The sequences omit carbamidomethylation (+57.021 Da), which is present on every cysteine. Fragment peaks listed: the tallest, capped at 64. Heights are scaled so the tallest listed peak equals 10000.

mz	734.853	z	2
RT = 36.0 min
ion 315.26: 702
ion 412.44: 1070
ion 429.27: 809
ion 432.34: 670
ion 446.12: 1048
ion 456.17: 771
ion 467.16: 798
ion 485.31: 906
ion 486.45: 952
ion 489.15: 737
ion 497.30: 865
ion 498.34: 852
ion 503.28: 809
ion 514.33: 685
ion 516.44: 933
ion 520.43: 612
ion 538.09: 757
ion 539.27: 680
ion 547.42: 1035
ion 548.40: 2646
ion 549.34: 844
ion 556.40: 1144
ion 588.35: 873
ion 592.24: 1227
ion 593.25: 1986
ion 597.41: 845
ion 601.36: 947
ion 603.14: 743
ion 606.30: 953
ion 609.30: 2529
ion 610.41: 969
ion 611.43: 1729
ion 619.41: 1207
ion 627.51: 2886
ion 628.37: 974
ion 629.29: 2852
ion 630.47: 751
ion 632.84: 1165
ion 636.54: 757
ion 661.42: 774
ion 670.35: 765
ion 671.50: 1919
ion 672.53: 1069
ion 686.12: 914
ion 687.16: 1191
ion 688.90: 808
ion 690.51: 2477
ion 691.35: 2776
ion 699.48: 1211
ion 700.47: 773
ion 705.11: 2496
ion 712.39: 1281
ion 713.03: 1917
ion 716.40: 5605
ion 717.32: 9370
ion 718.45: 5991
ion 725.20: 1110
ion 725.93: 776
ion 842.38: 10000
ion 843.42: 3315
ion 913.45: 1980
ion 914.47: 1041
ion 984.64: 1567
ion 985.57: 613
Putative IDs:
* SPATQAAPPSDAEAR [0.90]
PTMs: none
Molecular formula: C60H97N19O24
Theoretical neutral mass: 1467.6954 Da
Bond coverage: 3 of 14
Protein: Uncharacterized protein (MXAN_6761, Q1CXJ5)
Location: 41-55
Protein's organism: Myxococcus xanthus
Neutral mass: 1467.691 Da
Residues whose order the peaks leave open: S1-Q5, P8-R15
Peak annotations:
842.38: y8
913.45: y9 +A
984.64: y10 +A
485.31: b5
556.40: b6 +A
627.51: b7 +A
429.27: y4-NH3
467.16: b5-H2O
609.30: b7-H2O
725.93: precursor-H2O++
628.37: b7 isotope
843.42: y8 isotope
914.47: y9 isotope
985.57: y10 isotope

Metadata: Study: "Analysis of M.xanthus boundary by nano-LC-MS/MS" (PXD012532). The origin of the sample is Myxococcus xanthus DK 1622. Experimental condition: strain: DK1622; material: colony cells from interaction zone; medium: CTT agar (1.5%); pairing: wild type with wild type (non-boundary); genotype: wild type. Digested with trypsin. Instrument: LTQ Orbitrap Velos (fragmentation by CID). MS2 resolution: low (0.5 m/z tolerance).